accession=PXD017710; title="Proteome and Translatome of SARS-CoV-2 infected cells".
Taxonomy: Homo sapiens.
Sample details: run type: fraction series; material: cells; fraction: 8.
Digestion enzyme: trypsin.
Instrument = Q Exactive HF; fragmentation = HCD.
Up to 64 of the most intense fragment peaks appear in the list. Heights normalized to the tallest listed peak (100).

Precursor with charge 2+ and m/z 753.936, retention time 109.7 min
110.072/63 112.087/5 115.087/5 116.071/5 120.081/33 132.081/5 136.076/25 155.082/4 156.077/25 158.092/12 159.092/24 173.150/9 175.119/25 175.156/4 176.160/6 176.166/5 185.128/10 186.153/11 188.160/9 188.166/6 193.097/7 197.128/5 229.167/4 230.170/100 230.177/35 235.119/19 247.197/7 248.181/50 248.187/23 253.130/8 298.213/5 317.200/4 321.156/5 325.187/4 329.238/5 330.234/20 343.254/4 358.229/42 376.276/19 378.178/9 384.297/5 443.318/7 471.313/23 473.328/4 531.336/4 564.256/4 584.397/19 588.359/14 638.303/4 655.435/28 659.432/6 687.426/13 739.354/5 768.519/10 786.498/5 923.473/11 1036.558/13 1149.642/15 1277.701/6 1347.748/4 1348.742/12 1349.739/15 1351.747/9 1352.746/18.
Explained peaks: y1 +R at 175.12 | y5 at 638.30 | y6 +T at 739.35 | y8 +AL at 923.47 | y9 +L at 1036.56 | y10 +I at 1149.64 | b1 +[+229.1629]-Q at 358.23 | b2 +I at 471.31 | b3 +L at 584.40 | b4 +A at 655.44 | b5 +L at 768.52 | y1-NH3 at 158.09 | y2-NH3 at 321.16 | y3-NH3 at 378.18 | y4-NH3 at 564.26 | a1 at 330.23 | a2 at 443.32 | int(ILA) at 298.21 | imm. R-NH3 at 112.09 | imm. Y at 136.08 | imm. W at 159.09 | cleaved tag at 230.17
Possible identities:
  [+229.1629]-QILALTGWGYR, probability 0.99
Theoretical neutral mass: 1505.8557 Da | Bonds covered: 7 of 10 | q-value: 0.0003 | From protein: Maspardin (SPG21, Q9NZD8) | Residues whose order the peaks leave open: G7-Y10